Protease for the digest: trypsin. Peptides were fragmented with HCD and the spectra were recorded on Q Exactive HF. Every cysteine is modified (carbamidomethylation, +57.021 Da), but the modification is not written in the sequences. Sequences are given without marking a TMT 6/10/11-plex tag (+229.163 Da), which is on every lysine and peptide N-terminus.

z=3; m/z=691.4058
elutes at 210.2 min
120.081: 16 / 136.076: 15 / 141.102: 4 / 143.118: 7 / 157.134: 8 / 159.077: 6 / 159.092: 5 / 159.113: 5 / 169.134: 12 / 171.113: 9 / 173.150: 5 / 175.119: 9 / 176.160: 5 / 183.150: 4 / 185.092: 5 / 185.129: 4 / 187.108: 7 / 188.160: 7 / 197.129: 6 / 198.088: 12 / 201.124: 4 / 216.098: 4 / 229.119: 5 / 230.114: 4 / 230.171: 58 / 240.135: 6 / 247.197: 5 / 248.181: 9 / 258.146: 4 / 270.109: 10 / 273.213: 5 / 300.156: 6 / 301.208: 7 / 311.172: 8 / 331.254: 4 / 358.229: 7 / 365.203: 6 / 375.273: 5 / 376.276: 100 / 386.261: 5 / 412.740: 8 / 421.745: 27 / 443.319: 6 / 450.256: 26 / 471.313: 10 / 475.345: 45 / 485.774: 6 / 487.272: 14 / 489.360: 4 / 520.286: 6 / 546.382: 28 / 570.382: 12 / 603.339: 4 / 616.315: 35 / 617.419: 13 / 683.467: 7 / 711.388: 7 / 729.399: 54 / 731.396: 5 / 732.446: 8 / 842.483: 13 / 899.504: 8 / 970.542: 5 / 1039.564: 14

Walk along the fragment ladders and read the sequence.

Precursor m/z = 691.4058, charge = 3+, neutral mass = 2071.196 Da.

Beginning at water plus a proton (19.018), read the y ions from the C-terminus:
y1 376.276: +357.258 = K(+229.16)
y2 475.345: +99.069 = V
y3 546.382: +71.037 = A
y4 617.419: +71.037 = A
y5 732.446: +115.027 = D
From: last y ion; to: whole peptide (MH+); difference: 1339.76 = unidentified residues

b series from the N-terminal end, starting value H+ (1.007):
b1 301.208: +300.201 = A with the terminal +229.16
b(n) 487.272: +186.064 = a gap that fits W, or A + D, or E + G (order open)
b(n) 616.315: +129.043 = E
b(n) 729.399: +113.084 = L/I
b(n) 842.483: +113.084 = L/I
b(n) 899.504: +57.021 = G
b(n) 970.542: +71.038 = A

b 970.542 plus y 732.446 differs from the neutral mass plus two protons by 370.22 = unidentified residues

Combined: A[186.064]ELLGA[370.22]DAAVK. These steps give only the mass of each gap. L is written for L/I.

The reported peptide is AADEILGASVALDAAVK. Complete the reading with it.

- AD: calculated 186.064, observed 186.064
- SVAL: calculated 370.222, observed 370.22
Its calculated mass is 2071.193 Da, and the precursor gives 2071.196.

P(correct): 0.99
Fragment annotation: 143.118 -> LG-CO internal | 157.134 -> AL-CO internal | 159.077 -> AS internal | 159.113 -> SV-CO internal | 171.113 -> LG internal | 185.129 -> AL internal | 187.108 -> SV internal | 198.088 -> GAS-H2O internal | 201.124 -> LD-CO internal | 216.098 -> GAS internal | 229.119 -> LD internal | 230.171 -> intact tag | 240.135 -> ASV-H2O internal | 258.146 -> ASV internal | 273.213 -> a1 | 300.156 -> ALD internal | 301.208 -> b1 | 376.276 -> y1 | 475.345 -> y2 | 487.272 -> b3 | 546.382 -> y3 | 616.315 -> b4 | 617.419 -> y4 | 711.388 -> b5-H2O | 729.399 -> b5 | 732.446 -> y5 | 842.483 -> b6 | 899.504 -> b7 | 970.542 -> b8 | 1039.564 -> b9-H2O